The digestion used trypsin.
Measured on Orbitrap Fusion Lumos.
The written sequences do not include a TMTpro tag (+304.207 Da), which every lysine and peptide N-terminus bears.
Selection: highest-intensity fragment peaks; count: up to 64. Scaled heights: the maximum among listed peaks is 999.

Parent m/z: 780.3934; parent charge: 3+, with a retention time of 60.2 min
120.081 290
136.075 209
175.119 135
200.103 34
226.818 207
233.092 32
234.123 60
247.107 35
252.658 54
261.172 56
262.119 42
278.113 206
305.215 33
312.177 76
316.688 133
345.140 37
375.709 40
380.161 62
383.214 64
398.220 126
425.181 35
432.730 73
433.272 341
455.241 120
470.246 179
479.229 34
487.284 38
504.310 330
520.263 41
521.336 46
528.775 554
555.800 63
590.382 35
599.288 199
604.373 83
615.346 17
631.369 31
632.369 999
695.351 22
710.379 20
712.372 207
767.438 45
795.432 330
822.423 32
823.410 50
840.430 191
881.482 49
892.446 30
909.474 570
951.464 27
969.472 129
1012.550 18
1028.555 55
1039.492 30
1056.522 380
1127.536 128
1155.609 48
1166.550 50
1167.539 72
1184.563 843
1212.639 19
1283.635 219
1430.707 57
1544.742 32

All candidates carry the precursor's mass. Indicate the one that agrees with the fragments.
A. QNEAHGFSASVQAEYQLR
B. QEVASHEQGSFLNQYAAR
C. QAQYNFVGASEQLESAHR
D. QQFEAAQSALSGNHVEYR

Option C. b and y ions matched to peaks: 2 for A, 2 for B, 20 for C and 2 for D.

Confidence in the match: 0.99
Marked peaks:
175.119 → y1
312.177 → y2
383.214 → y3
470.246 → y4
599.288 → y5
712.372 → y6
840.430 → y7
969.472 → y8
1127.536 → y10
1184.563 → y11
1283.635 → y12
1430.707 → y13
1544.742 → y14
433.272 → b1
504.310 → b2
632.369 → b3
795.432 → b4
909.474 → b5
1155.609 → b7
1212.639 → b8
695.351 → y6-NH3
822.423 → y7-H2O
823.410 → y7-NH3
951.464 → y8-H2O
1166.550 → y11-H2O
1167.539 → y11-NH3
487.284 → b2-NH3
615.346 → b3-NH3
892.446 → b5-NH3
604.373 → a3
767.438 → a4
881.482 → a5
200.103 → int. AQ
234.123 → int. NF-CO
262.119 → int. NF
278.113 → int. YN
345.140 → int. SEQ
425.181 → int. YNF
120.081 → imm F
136.075 → imm Y
305.215 → whole tag